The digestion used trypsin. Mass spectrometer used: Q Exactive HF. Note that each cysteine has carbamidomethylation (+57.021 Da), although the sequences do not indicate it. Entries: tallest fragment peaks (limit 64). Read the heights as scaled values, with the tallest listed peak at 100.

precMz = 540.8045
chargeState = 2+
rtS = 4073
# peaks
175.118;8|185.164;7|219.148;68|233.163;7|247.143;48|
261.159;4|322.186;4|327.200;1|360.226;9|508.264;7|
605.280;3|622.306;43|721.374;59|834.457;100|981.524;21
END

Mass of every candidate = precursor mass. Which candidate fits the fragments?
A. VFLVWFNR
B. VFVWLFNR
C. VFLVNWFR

VFLVNWFR, listed as C.

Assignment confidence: very strong, 99%
Assigned peaks: 175.118 y1, 219.148 a2, 233.163 internal-FL-28, 247.143 b2, 261.159 internal-FL, 322.186 y2, 327.200 internal-LVN, 360.226 b3, 508.264 y3, 605.280 y4-17, 622.306 y4, 721.374 y5, 834.457 y6, 981.524 y7